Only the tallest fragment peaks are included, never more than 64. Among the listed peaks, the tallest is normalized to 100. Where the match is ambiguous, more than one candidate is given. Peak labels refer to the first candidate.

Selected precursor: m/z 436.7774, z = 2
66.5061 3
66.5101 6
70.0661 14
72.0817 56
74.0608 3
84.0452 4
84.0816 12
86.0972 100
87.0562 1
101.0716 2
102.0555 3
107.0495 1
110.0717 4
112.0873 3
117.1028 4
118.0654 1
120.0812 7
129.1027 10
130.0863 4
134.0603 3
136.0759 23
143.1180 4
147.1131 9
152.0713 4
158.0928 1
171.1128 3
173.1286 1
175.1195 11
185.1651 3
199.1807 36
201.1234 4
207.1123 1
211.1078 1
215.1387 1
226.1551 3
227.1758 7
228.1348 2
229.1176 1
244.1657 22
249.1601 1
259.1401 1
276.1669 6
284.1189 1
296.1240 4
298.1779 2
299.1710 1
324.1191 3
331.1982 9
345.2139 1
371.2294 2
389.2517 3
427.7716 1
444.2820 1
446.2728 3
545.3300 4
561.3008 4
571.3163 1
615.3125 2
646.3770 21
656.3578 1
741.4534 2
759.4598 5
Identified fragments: {"147.11": "y1 +K", "244.17": "y2 +P", "331.20": "y3 +S", "444.28": "y4 +I", "545.33": "y5 +T", "646.38": "y6 +T", "759.46": "y7 +L", "227.18": "b2 +LL", "129.10": "y1-18", "130.09": "y1-17", "226.16": "y2-18", "741.45": "y7-18", "371.23": "y7-18(2+)", "199.18": "a2", "427.77": "prec-18(2+)", "173.13": "internal IS-28", "201.12": "internal IS", "215.14": "internal LT", "298.18": "internal ISP", "70.07": "immonium P", "74.06": "immonium T", "84.08": "immonium K-17", "86.10": "immonium L/I"}
Ranking:
1. LLTTISPK (99%)
PTMs: none
Elemental formula: C40H73N9O12
Calculated mass: 871.5379 Da
Error: +2.7 ppm
Matched intensity: 59%
Cleavages seen: 7 of 7
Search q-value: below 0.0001
Protein's organism: Paracoccus denitrificans
Precursor neutral mass: 871.540 Da
Stretches of unproven order: none

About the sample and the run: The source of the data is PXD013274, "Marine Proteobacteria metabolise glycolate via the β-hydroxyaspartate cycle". Biological source: Paracoccus denitrificans PD1222. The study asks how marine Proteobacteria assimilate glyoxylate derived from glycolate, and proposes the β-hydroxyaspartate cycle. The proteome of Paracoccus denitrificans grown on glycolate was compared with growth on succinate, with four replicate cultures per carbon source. Recorded for this sample: strain: PD1222; material: cells; time: mid-exponential phase; extract: SDS lysate, tryptic peptides (SP3). Proteins were cut into peptides with trypsin. Instrument for these spectra: Q Exactive.